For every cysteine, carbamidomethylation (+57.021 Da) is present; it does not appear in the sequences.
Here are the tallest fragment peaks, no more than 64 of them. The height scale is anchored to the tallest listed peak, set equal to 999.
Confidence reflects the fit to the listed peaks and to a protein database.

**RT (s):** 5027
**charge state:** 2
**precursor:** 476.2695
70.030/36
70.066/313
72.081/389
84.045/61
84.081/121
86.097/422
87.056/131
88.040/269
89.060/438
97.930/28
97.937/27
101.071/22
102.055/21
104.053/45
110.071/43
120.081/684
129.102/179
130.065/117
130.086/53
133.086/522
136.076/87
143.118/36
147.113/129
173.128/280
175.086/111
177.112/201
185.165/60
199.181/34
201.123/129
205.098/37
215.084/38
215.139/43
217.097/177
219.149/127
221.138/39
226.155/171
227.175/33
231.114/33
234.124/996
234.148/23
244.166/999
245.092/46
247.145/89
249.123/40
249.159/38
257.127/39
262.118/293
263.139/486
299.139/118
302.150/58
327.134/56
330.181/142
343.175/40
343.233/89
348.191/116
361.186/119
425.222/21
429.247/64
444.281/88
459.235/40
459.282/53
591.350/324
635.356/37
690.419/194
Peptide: NFVFTVPK
Certainty: 99%
Mods: none
Formula: C47H70N10O11
Explained intensity: 61%
Protein match: Fumarylacetoacetase-like C-terminal domain-containing protein (NEMVEDRAFT_v1g245160, A7SGM7)
Residues: 223-230
Taxon: Nematostella vectensis
Precursor neutral mass: 950.524 Da
Fragment assignments: 70.066 = imm(P); 72.081 = imm(V); 84.081 = imm(K-NH3); 87.056 = a1; 120.081 = imm(F); 129.102 = y1-H2O; 130.086 = y1-NH3; 147.113 = y1; 173.128 = internal TV-CO; 201.123 = internal TV; 219.149 = internal FV-CO; 226.155 = y2-H2O; 231.114 = internal FT-H2O; 234.124 = a2; 244.166 = y2; 245.092 = b2-NH3; 247.145 = internal FV; 249.123 = internal FT; 262.118 = b2; 330.181 = internal VFT-H2O; 343.175 = b3-H2O; 343.233 = y3; 348.191 = internal VFT; 361.186 = b3; 444.281 = y4; 591.350 = y5; 690.419 = y6

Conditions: This sample is of Nematostella vectensis origin. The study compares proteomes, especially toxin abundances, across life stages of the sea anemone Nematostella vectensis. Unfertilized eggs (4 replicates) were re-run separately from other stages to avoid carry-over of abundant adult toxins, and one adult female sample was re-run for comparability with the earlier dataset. The peptides result from digestion with trypsin. Note that the data were acquired on Q Exactive with HCD fragmentation.